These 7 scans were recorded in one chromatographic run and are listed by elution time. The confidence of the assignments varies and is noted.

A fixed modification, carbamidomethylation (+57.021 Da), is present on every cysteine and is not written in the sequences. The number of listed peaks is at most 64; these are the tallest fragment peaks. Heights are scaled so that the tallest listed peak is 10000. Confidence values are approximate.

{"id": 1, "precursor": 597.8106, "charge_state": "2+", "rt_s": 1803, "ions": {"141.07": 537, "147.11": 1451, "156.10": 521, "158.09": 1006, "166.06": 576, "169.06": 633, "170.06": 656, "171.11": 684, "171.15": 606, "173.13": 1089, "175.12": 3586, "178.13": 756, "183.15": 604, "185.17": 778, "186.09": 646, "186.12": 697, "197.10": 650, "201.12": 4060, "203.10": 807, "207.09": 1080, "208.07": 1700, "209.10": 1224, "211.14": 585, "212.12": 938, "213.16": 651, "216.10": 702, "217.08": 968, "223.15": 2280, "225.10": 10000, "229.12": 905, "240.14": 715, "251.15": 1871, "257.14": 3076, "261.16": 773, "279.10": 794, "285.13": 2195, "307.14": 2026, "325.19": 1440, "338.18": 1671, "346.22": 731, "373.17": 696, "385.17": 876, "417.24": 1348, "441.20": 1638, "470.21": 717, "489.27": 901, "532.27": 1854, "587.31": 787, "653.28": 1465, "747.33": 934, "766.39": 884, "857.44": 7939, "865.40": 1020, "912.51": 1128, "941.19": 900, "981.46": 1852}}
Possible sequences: {"SHIPLDDLER": "85%", "other": "15%"}
Theoretical neutral mass: 1193.6041 Da
Matched intensity: 38%
Peak annotations:
| m/z | ion |
|---|---|
| 175.12 | y1 |
| 417.24 | y3 |
| 532.27 | y4 |
| 857.44 | y7 |
| 225.10 | b2 |
| 338.18 | b3 |
| 158.09 | y1-NH3 |
| 207.09 | b2-H2O |
| 197.10 | a2 |
| 441.20 | int PLDD |

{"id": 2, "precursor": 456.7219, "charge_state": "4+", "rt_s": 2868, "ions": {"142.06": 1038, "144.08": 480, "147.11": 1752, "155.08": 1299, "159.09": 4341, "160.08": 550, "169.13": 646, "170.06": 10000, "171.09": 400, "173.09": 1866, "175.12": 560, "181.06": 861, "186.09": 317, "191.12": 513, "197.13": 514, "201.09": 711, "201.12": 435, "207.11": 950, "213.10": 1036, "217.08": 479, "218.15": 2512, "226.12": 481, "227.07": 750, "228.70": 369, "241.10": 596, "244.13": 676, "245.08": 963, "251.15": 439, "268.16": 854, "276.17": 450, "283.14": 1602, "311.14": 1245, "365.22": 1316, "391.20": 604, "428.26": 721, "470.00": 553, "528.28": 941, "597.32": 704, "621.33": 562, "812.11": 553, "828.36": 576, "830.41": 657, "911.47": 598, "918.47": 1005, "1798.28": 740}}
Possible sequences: {"WAEDEFKDKFYFAK": "90%"}
Theoretical neutral mass: 1822.8566 Da
Matched intensity: 26%
Peak annotations:
| m/z | ion |
|---|---|
| 147.11 | y1 |
| 218.15 | y2 |
| 365.22 | y3 |
| 528.28 | y4 |
| 918.47 | y7 |
| 597.32 | y9(2+) |
| 201.12 | y2-NH3 |
| 159.09 | W immonium |

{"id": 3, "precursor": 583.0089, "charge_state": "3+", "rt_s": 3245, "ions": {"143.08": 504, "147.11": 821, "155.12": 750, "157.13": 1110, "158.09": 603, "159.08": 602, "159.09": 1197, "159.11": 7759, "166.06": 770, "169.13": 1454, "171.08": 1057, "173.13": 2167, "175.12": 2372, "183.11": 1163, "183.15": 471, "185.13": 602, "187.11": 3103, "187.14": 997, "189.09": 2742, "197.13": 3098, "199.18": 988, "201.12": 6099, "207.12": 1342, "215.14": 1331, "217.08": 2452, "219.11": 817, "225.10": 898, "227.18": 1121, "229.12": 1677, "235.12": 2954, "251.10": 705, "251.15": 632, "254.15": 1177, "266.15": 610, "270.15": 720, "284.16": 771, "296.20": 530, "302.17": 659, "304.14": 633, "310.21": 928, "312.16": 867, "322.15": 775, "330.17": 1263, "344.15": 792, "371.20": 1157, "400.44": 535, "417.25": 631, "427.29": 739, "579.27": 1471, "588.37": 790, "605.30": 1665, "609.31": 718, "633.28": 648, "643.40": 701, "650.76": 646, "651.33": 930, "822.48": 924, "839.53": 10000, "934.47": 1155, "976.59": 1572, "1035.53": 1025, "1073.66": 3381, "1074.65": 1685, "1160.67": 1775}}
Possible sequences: no confident match

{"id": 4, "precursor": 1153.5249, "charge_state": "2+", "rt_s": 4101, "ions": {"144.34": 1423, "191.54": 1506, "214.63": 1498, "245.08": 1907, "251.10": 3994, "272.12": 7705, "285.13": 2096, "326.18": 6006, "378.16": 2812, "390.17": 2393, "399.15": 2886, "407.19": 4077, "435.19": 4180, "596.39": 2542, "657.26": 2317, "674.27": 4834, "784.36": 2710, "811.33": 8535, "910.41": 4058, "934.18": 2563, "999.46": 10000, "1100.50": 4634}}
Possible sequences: no confident match

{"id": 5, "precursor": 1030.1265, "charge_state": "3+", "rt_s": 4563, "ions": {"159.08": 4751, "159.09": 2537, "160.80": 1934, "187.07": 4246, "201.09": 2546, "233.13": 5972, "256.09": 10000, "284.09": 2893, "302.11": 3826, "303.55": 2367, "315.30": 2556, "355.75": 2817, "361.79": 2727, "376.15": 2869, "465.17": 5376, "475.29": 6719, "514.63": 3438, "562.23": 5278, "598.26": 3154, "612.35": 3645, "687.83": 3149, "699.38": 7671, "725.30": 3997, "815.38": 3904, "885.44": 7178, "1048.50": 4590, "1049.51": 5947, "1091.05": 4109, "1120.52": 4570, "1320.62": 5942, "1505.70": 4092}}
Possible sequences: none found

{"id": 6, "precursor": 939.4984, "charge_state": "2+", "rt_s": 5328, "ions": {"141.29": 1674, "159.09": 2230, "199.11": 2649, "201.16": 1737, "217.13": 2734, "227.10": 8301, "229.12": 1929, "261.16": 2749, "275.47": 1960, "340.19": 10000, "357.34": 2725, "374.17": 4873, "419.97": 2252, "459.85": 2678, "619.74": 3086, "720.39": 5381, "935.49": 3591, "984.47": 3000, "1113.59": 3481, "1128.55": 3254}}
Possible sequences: {"FPELETLITNPLEYAK": "60%", "other": "40%"}
Peak annotations:
| m/z | ion |
|---|---|
| 720.39 | y6 |
| 935.49 | y8 |
| 374.17 | b3 |
| 217.13 | a2 |
| 340.19 | int PEL |

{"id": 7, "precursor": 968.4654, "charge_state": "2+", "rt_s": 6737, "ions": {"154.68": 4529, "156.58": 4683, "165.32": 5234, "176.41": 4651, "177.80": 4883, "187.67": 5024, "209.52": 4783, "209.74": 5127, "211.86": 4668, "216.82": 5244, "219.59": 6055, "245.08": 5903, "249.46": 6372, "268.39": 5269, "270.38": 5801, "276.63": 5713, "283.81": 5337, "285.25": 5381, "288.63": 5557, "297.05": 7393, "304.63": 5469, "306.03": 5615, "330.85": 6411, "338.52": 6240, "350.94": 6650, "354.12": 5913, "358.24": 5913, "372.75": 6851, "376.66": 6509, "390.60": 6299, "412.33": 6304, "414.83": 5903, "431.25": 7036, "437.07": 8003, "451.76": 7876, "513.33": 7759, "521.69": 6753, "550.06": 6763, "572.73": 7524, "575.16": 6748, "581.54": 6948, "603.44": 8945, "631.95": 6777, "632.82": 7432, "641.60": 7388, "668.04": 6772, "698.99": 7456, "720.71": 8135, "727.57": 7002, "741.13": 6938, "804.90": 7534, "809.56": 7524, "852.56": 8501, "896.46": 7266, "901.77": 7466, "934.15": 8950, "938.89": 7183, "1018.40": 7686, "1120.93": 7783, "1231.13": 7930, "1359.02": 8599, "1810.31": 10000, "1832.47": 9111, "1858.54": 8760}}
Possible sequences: unknown

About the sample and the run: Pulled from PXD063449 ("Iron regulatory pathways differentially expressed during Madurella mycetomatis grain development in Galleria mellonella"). Derived from Madurella mycetomatis. Madurella mycetomatis grain formation was studied in a Galleria mellonella larval infection model by transcriptomics. Sample conditions: strain: MM55; material: mycelia; treatment: iron limitation; time: 7 days; medium: iron-deplete yeast nitrogen base with glucose and glutamine, pH 6.5; extract: SDS lysate, FASP tryptic digest. Proteins were proteolysed with trypsin. Acquisition details: instrument Q Exactive, fragmentation HCD.